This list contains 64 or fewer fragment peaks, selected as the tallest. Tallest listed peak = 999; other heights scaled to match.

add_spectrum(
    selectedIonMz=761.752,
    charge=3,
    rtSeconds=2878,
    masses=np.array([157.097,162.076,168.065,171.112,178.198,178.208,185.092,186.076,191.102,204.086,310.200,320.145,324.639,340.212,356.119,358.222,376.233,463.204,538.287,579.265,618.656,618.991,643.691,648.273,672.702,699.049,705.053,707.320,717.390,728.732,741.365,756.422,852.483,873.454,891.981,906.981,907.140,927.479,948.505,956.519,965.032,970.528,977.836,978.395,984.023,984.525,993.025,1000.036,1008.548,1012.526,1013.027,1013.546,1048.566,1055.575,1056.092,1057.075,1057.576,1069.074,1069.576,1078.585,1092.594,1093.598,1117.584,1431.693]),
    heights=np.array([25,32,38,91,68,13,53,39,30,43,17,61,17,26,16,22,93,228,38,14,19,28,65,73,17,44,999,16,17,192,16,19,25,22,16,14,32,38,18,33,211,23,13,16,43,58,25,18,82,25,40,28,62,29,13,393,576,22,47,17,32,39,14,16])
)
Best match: VAPSPEVRQQLLERYEQIK
Confidence: 0.90
Mods: none; Intensity explained: 64%; Bonds covered: 8 of 18; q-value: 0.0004; Source protein: Peptidase M6-like domain-containing protein (LOC112292752, A9TDY7); Protein positions: 16-34; Species: Physcomitrium patens; Measured neutral mass: 2282.234 Da; Stretches of unproven order: P5-L11, L12-E16
Fragment ions: 171.112 [b2]; 538.287 [b10-17^2]; 672.702 [y16^3]; 705.053 [y17^3]; 728.732 [y18^3]; 948.505 [b16^2]; 956.519 [y15-17^2]; 965.032 [y15^2]; 1000.036 [y16-17^2]; 1008.548 [y16^2]; 1012.526 [b17^2]; 1013.027 [b17^2 M+1]; 1048.566 [y17-17^2]; 1057.075 [y17^2]; 1057.576 [y17^2 M+1]; 1069.074 [b18^2]; 1069.576 [b18^2 M+1]; 1078.585 [y8]

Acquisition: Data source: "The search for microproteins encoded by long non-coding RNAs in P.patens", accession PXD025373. The sample was obtained from Physcomitrium patens. Peptidomic mass spectrometry of the moss Physcomitrella patens was used to validate translation of small open reading frames predicted in long non-coding RNAs. Experimental condition: material: gametophore; extract: endogenous peptides. Digestion: none; peptides measured without protease treatment. Instrument used: Q Exactive HF. Fragmentation used: HCD.